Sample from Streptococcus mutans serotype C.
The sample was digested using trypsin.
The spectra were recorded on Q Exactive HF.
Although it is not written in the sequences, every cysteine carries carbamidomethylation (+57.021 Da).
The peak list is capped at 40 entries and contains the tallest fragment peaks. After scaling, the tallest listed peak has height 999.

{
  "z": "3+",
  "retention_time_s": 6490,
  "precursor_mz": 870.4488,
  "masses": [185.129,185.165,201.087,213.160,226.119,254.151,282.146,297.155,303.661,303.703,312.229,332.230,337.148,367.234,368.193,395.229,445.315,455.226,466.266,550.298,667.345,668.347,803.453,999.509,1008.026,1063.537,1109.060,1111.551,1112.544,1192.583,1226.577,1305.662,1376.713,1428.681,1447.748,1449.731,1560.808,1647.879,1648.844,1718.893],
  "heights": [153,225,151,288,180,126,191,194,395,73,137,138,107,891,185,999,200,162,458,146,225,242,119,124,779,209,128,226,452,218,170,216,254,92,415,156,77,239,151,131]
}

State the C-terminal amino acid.
K = lysine.

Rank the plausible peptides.
- [Gln->pyro-Glu]-QGIIAEPAGAASIAALEEMKDDIKGK (90%)

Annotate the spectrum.
| m/z | ion |
|---|---|
| 185.13 | int IA |
| 201.09 | int AE |
| 226.12 | int PAG |
| 254.15 | a3 |
| 282.15 | b3 |
| 297.16 | int PAGA |
| 332.23 | y3 |
| 367.23 | a4 |
| 368.19 | int PAGAA |
| 395.23 | b4 |
| 445.32 | y4 |
| 455.23 | int PAGAAS |
| 466.27 | b5 |
| 803.45 | y7 |
| 999.51 | y20-NH3++ |
| 1008.03 | y20++ |
| 1063.54 | y9 |
| 1192.58 | y10 |
| 1305.66 | y11 |
| 1376.71 | y12 |
| 1447.75 | y13 |
| 1560.81 | y14 |
| 1647.88 | y15 |
| 1718.89 | y16 |

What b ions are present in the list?
b3, b4 and b5.